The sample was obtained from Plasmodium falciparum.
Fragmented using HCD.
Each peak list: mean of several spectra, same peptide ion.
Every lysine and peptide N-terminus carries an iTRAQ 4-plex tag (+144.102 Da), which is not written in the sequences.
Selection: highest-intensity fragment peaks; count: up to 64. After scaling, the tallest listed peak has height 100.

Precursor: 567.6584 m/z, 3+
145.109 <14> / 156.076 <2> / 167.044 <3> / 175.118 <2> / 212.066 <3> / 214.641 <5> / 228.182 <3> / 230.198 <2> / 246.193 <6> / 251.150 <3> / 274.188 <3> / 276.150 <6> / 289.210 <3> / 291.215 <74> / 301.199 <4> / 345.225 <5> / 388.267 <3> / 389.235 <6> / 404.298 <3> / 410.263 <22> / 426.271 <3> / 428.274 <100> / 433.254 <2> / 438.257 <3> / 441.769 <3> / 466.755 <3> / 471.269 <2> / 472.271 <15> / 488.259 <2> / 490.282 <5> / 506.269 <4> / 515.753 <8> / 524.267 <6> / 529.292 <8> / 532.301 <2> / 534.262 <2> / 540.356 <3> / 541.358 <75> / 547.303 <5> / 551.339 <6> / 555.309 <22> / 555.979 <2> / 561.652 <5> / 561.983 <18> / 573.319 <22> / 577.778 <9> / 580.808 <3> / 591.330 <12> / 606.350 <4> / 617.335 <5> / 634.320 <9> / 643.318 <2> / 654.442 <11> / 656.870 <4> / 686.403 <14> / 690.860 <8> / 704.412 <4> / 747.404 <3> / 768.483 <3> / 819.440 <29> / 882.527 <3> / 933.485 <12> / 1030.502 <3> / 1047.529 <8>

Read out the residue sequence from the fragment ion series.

Precursor (3+) at m/z 567.6584: neutral mass 1699.953 Da.

Start at 19.018 (water plus a proton) and follow the y series from the C-terminus:
y1 291.215: +272.197 = K(+144.10)
y2 428.274: +137.059 = H
y3 541.358: +113.084 = L/I
y4 654.442: +113.084 = L/I
y5 768.483: +114.041 = N
y6 882.527: +114.044 = N
Difference between MH+ and the last y ion: 818.43 = unidentified residues

In the b series, reading runs from the N-terminus and begins at a proton (1.007):
b1 276.150: +275.143 = M with the terminal +144.10
b2 389.235: +113.085 = L/I
b3 490.282: +101.047 = T
b4 591.330: +101.048 = T
b5 704.412: +113.082 = L/I
b6 819.440: +115.028 = D
b7 933.485: +114.045 = N
b8 1047.529: +114.044 = N

The peptide that matches is MITTLDNNIIHK, with a calculated mass of 1699.953 Da. The mass differences alone cannot distinguish L from I.

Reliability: almost certain, 99%
Assignments: 145.109 is intact tag, 214.641 is y2++, 251.150 is int. IH, 274.188 is y1-NH3, 276.150 is b1, 291.215 is y1, 389.235 is b2, 410.263 is y2-H2O, 428.274 is y2, 433.254 is y6-NH3++, 441.769 is y6++, 472.271 is b3-H2O, 490.282 is b3, 541.358 is y3, 561.652 is parent-H2O+++, 561.983 is parent-NH3+++, 573.319 is b4-H2O, 591.330 is b4, 606.350 is y9++, 654.442 is y4, 656.870 is y10++, 686.403 is b5-H2O, 704.412 is b5, 768.483 is y5, 819.440 is b6, 882.527 is y6, 933.485 is b7, 1030.502 is b8-NH3, 1047.529 is b8